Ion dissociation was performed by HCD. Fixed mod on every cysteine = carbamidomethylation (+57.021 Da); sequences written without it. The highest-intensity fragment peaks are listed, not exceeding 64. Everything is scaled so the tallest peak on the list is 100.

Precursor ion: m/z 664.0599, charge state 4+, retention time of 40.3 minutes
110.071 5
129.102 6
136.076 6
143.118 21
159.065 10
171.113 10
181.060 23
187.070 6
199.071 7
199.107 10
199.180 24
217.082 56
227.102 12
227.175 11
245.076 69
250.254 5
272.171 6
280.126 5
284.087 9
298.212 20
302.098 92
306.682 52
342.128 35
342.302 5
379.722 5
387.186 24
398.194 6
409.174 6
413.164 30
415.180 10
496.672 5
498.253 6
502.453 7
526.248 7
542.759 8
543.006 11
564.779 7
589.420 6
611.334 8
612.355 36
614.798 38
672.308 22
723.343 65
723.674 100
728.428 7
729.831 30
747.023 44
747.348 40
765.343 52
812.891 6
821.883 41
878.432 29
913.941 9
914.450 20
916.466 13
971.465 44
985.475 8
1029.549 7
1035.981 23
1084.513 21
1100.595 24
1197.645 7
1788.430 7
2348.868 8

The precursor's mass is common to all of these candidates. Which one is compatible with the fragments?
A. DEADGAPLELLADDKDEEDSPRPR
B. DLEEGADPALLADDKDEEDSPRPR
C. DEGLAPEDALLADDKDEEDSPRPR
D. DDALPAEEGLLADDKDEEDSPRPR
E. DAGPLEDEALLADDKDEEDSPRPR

Final answer: C, DEGLAPEDALLADDKDEEDSPRPR. Ion matches (b and y): 11 for A, 11 for B, 19 for C, 15 for D and 13 for E.

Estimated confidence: firm
Ion assignments:
272.171  y2 +PR
612.355  y5 +SPR
306.682  y5(2+)
985.475  y8 +EED
614.798  y10(2+) +KD
672.308  y11(2+) +D
729.831  y12(2+) +D
765.343  y13(2+) +A
821.883  y14(2+) +L
878.432  y15(2+) +L
913.941  y16(2+) +A
971.465  y17(2+) +D
1035.981  y18(2+) +E
1084.513  y19(2+) +P
723.343  y19(3+)
747.023  y20(3+) +A
245.076  b2 +DE
302.098  b3 +G
415.180  b4 +L
812.891  y14-18(2+)
284.087  b3-18
217.082  a2
387.186  a4
143.118  internal GL-28
171.113  internal GL
187.070  internal EG
199.107  internal PE-28
199.180  internal LL-28
227.102  internal PE
227.175  internal LL
298.212  internal ALL
342.128  internal PED
413.164  internal APED
526.248  internal PEDAL
723.674  y19(3+)+i
914.450  y16(2+)+i